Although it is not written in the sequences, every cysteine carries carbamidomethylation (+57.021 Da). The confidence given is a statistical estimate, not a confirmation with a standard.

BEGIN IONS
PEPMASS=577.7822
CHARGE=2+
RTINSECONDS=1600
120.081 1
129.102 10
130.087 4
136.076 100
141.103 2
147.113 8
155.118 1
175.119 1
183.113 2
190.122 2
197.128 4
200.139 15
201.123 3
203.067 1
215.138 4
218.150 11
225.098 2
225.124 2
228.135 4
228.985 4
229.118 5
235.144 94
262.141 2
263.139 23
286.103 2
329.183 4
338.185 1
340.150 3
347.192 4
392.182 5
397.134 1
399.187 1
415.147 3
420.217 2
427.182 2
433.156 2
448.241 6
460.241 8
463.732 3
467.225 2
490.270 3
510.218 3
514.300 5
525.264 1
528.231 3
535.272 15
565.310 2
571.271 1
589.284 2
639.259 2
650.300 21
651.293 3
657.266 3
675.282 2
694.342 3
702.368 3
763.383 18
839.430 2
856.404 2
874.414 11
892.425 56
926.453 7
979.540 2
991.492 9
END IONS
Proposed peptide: YVEIDSTEAK
Confidence in the match: firm
Close rivals: none
Modified residues: none
Calculated mass: 1153.5503 Da
Error: -0.4 ppm
Explained intensity: 79%
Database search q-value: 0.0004
Identified fragments: 129.102 -> y1-H2O, 130.087 -> y1-NH3, 136.076 -> immonium Y, 147.113 -> y1, 200.139 -> y2-H2O, 201.123 -> y2-NH3, 203.067 -> int DS, 218.150 -> y2, 229.118 -> int VE, 235.144 -> a2, 263.139 -> b2, 329.183 -> y3-H2O, 347.192 -> y3, 392.182 -> b3, 433.156 -> int DSTE, 448.241 -> y4, 535.272 -> y5, 650.300 -> y6, 763.383 -> y7, 874.414 -> y8-H2O, 892.425 -> y8, 991.492 -> y9

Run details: Proteins were proteolysed with trypsin. The peptide ions were fragmented by HCD; the mass spectrometer was Orbitrap Exploris 480.